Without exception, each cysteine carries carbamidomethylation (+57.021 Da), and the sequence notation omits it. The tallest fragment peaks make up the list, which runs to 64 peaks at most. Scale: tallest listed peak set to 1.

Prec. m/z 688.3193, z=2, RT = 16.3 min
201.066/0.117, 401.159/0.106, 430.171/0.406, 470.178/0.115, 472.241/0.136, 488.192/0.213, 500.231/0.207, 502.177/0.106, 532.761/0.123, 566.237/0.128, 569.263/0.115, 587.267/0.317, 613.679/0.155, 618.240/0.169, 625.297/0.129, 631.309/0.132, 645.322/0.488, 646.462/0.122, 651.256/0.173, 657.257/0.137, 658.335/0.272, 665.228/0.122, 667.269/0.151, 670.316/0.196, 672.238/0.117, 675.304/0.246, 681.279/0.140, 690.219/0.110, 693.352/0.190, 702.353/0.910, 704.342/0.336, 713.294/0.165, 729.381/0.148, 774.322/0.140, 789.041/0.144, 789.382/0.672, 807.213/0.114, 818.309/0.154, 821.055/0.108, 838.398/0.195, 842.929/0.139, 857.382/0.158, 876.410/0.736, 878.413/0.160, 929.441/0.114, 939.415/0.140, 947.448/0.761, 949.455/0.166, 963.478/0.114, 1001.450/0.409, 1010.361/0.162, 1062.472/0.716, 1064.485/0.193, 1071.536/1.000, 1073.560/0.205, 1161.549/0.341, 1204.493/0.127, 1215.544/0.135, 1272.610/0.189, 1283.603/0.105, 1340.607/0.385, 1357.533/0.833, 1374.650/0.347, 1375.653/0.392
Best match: DVVDASSGGEGNLR
P(correct): 99%
Competing matches: none
Calculated monoisotopic mass: 1374.6375 Da; Intensity explained: 34%; Backbone bonds with an ion: 7 of 13; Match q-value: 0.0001; From protein: Cell division cycle protein 123 homolog (PDIGIT_LOCUS6703, A0A9W4UCT5); Protein's organism: Periconia digitata; Order not fixed by the main ion series: D1-V2, G9-R14
Fragment assignments:
201.066/0.117 "?", 401.159/0.106 "?", 430.171/0.406 "?", 470.178/0.115 "?", 472.241/0.136 "?", 488.192/0.213 "?", 500.231/0.207 "b5", 502.177/0.106 "?", 532.761/0.123 "?", 566.237/0.128 "?", 569.263/0.115 "b6-H2O", 587.267/0.317 "b6", 613.679/0.155 "?", 618.240/0.169 "?", 625.297/0.129 "?", 631.309/0.132 "?", 645.322/0.488 "y6", 646.462/0.122 "?", 651.256/0.173 "?", 657.257/0.137 "?", 658.335/0.272 "?", 665.228/0.122 "?", 667.269/0.151 "?", 670.316/0.196 "?", 672.238/0.117 "?", 675.304/0.246 "?", 681.279/0.140 "?", 690.219/0.110 "?", 693.352/0.190 "?", 702.353/0.910 "y7", 704.342/0.336 "?", 713.294/0.165 "b8-H2O", 729.381/0.148 "?", 774.322/0.140 "?", 789.041/0.144 "?", 789.382/0.672 "y8", 807.213/0.114 "?", 818.309/0.154 "?", 821.055/0.108 "?", 838.398/0.195 "?", 842.929/0.139 "?", 857.382/0.158 "?", 876.410/0.736 "y9", 878.413/0.160 "?", 929.441/0.114 "y10-H2O", 939.415/0.140 "?", 947.448/0.761 "y10", 949.455/0.166 "?", 963.478/0.114 "?", 1001.450/0.409 "?", 1010.361/0.162 "?", 1062.472/0.716 "y11", 1064.485/0.193 "?", 1071.536/1.000 "?", 1073.560/0.205 "?", 1161.549/0.341 "y12", 1204.493/0.127 "?", 1215.544/0.135 "?", 1272.610/0.189 "?", 1283.603/0.105 "?", 1340.607/0.385 "?", 1357.533/0.833 "?", 1374.650/0.347 "?", 1375.653/0.392 "?"

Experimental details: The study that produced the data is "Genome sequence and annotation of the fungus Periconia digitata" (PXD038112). The origin of the sample is Periconia digitata. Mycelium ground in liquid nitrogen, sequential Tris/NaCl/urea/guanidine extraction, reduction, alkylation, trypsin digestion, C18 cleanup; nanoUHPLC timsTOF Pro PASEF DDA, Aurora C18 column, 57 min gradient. The peptides result from digestion with trypsin. Instrument | timsTOF Pro.